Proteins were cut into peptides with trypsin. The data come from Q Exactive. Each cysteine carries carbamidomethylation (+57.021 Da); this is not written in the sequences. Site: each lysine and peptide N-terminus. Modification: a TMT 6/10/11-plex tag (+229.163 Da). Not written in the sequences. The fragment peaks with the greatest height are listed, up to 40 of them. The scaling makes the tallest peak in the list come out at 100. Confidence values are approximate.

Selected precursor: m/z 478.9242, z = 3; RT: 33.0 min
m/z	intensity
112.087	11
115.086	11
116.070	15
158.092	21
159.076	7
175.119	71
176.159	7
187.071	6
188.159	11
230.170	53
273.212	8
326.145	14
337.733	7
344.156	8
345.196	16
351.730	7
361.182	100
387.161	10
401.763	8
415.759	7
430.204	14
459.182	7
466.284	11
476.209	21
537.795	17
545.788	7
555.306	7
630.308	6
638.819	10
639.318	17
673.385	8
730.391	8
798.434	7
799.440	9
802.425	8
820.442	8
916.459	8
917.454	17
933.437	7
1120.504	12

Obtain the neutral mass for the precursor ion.
With 1.00728 as the proton mass, (m/z − 1.00728) × 3 = 1433.751 Da.

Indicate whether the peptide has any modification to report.
Yes - deamidation on N5.

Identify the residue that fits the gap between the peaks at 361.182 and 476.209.
The spacing of 115.027 matches asparagine (N) with deamidation, whose residue mass is 115.027.

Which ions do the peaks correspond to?
m/z 175.119: y(1) +R
m/z 361.182: y(3) +GE
m/z 476.209: y(4) +N(deam)
m/z 545.788: y(7)^2+ +KQE
m/z 345.196: b(1) +D
m/z 351.730: b(2)^2+ +K
m/z 415.759: b(3)^2+ +Q
m/z 537.795: b(5)^2+ +EN(deam)
m/z 158.092: y(1)-17
m/z 344.156: y(3)-17
m/z 459.182: y(4)-17
m/z 159.076: internal-GE-28
m/z 187.071: internal-GE
m/z 730.391: internal-KQEN(deam)
m/z 112.087: R-17 immonium
m/z 230.170: cleaved tag

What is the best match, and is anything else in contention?
1. DKQEN(deam)GER, confident

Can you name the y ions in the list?
y1, y3, y4 and y7.

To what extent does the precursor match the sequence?
We calculate m/z 478.9245, so the error is -0.6 ppm.